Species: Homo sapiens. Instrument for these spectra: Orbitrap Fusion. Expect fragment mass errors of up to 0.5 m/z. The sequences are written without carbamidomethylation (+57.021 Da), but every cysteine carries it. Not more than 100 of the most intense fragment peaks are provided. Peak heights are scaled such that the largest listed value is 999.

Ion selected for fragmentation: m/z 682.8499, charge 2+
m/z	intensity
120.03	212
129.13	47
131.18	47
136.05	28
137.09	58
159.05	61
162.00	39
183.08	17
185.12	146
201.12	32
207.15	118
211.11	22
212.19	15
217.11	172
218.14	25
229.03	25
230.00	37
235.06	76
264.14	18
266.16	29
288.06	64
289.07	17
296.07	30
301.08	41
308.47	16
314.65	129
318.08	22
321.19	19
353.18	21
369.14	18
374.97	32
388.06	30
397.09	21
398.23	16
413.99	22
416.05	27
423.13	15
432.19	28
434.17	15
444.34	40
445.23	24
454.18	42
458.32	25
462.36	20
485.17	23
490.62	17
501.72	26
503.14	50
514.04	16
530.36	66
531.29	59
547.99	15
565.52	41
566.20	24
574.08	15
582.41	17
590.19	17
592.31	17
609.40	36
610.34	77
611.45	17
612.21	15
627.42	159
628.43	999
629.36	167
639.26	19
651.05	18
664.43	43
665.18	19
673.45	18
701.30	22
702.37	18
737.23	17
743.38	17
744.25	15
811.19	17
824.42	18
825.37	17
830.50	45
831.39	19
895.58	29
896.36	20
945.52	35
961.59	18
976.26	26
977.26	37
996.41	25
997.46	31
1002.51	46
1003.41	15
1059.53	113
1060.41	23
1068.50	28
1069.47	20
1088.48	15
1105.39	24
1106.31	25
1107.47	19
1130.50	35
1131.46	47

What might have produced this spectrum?
#1 FSAGGDSDPPLK[Label:13C(6)15N(2)]R[Label:13C(6)15N(4)]: 99%

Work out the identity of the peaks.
[(185.12, "y(1)"), (628.43, "y(5)"), (830.50, "y(7)"), (945.52, "y(8)"), (1002.51, "y(9)"), (501.72, "y(9)(2+)"), (1059.53, "y(10)"), (530.36, "y(10)(2+)"), (1130.50, "y(11)"), (609.40, "y(12)(2+)"), (235.06, "b(2)"), (610.34, "y(5)-18"), (217.11, "b(2)-18"), (288.06, "b(3)-18"), (207.15, "a(2)"), (629.36, "y(5)+i"), (831.39, "y(7)+i"), (1003.41, "y(9)+i"), (1060.41, "y(10)+i")]

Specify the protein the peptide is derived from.
Zinc finger CCCH domain-containing protein 11A (ZC3H11A, O75152), residues 289 to 301.